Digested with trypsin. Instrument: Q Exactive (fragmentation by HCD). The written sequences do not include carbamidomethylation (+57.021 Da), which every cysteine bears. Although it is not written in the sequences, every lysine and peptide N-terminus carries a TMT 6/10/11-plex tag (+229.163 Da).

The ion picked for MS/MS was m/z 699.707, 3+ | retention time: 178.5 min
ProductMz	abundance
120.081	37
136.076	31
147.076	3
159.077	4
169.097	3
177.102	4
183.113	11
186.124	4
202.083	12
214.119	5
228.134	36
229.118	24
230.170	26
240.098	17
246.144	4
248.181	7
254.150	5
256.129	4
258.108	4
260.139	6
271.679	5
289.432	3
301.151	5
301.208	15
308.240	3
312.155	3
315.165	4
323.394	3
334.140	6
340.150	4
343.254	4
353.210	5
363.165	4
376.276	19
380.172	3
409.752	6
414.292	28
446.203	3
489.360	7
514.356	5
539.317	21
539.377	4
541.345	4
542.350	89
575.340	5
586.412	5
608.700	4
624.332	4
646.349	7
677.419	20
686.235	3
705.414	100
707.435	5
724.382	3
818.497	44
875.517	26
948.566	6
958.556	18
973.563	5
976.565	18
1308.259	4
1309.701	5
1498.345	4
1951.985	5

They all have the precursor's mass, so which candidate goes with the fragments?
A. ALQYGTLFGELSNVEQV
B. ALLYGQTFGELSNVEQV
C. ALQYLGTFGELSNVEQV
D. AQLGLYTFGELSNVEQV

C; ALQYLGTFGELSNVEQV.

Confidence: confident, 99%
Peak labels: 246.144 y2, 301.208 b1, 414.292 b2, 542.350 b3, 705.414 b4, 818.497 b5, 875.517 b6, 976.565 b7, 1309.701 b10, 228.134 y2-H2O, 229.118 y2-NH3, 958.556 b7-H2O, 514.356 a3, 677.419 a4, 948.566 a7, 159.077 int GT, 186.124 int NV-CO, 202.083 int SN, 214.119 int NV, 240.098 int EQ-H2O, 258.108 int EQ, 301.151 int SNV, 315.165 int LSN, 334.140 int FGE, 363.165 int GTFG, 120.081 immonium F, 136.076 immonium Y, 230.170 tag ion